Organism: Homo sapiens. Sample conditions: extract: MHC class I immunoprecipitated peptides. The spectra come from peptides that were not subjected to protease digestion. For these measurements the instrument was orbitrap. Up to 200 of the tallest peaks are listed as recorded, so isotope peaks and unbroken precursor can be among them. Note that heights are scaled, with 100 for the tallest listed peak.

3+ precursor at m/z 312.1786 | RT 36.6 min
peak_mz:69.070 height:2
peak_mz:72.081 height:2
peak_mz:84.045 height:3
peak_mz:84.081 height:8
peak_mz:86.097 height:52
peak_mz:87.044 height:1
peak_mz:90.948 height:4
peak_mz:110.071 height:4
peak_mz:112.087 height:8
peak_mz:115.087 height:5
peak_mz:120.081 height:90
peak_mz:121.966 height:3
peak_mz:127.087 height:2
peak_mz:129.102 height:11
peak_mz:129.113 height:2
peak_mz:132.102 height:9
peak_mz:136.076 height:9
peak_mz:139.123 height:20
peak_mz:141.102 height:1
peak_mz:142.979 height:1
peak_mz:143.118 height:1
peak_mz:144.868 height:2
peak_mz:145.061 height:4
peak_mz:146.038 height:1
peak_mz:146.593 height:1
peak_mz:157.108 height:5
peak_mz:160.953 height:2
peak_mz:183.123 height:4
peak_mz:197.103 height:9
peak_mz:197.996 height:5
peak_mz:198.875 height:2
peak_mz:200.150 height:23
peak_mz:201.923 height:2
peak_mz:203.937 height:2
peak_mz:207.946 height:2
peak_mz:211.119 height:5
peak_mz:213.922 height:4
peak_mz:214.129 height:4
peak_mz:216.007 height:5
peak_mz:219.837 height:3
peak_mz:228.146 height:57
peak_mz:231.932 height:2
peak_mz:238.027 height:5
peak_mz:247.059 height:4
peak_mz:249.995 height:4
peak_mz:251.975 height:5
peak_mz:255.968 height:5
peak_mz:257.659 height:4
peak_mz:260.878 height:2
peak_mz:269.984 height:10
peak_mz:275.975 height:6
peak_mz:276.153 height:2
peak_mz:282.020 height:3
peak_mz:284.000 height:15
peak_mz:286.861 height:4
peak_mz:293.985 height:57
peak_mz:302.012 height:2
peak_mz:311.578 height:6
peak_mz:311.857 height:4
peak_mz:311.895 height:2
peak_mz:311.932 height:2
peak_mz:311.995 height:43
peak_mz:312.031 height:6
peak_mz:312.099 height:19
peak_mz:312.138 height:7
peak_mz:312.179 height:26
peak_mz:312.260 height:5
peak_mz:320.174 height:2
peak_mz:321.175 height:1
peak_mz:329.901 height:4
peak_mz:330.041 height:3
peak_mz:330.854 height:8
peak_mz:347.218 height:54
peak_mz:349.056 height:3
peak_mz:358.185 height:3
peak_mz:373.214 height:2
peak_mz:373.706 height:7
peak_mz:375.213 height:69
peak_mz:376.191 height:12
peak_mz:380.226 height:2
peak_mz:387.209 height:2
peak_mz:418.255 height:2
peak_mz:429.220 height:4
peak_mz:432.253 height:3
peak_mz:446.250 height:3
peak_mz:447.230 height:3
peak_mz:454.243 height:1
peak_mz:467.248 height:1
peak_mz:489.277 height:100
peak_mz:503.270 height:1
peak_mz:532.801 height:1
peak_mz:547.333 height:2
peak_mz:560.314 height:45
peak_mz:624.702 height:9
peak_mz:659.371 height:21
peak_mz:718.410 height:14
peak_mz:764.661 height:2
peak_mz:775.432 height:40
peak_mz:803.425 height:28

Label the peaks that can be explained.
132.102 y1 +L, 276.153 y3 +SG, 432.253 y4 +R, 489.277 y5 +G, 560.314 y6 +A, 228.146 b2 +RA, 375.213 b3 +F, 446.250 b4 +A, 503.270 b5 +G, 659.371 b6 +R, 373.706 b7^2 +S, 803.425 b8 +G, 211.119 b2-17, 358.185 b3-17, 429.220 b4-17, 129.113 a1, 200.150 a2, 347.218 a3, 418.255 a4, 775.432 a8, 312.179 parent^3, 145.061 SG internal, 214.129 GR internal, 86.097 L/I immonium, 112.087 R-17 immonium, 120.081 F immonium

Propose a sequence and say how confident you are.
1. RAFAGRSGL - 99%

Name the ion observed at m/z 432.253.
That peak, m/z 432.253, is y4: the last 4 residues (RSGL), charge 1+.